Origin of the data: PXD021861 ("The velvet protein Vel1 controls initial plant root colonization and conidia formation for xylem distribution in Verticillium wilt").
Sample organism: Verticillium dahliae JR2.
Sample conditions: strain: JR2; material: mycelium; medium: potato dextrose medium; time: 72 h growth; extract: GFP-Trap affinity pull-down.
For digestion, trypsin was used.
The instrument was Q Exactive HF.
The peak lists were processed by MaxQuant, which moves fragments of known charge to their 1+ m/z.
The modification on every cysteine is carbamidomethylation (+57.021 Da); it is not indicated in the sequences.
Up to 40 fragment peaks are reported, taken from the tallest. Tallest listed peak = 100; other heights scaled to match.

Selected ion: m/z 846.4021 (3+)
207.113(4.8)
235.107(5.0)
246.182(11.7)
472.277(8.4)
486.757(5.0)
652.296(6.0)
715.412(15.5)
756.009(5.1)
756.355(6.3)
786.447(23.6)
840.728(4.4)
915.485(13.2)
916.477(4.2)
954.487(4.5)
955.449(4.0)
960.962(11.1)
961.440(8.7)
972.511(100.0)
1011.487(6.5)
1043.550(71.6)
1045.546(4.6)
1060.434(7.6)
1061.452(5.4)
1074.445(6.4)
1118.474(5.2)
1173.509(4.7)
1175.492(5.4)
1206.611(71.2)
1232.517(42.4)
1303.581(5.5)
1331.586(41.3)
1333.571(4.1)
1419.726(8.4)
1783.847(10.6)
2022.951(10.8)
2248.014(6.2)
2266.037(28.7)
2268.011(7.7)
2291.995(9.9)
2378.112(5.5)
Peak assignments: 207.113 is internal-YA-CO, 235.107 is internal-YA, 246.182 is y2, 472.277 is y4, 486.757 is y9++, 715.412 is y6, 786.447 is y7, 840.728 is precursor-NH3+++, 915.485 is y8, 960.962 is y18++, 972.511 is y9, 1011.487 is y19++, 1043.550 is y10, 1118.474 is b10, 1175.492 is b11, 1206.611 is y11, 1232.517 is b12, 1331.586 is b13, 1419.726 is y14, 1783.847 is y17, 2248.014 is y21-H2O, 2266.037 is y21
First choice: SAIN(deam)ETHSNYGGVYAGEASRPEVK
Confidence in the match: 0.90
Modifications: deamidation on N4; Formula: C108H165N31O40; Bonds covered: 15 of 23; From protein: Pyruvate decarboxylase (BJF96_g10023, A0A2J8D0J1)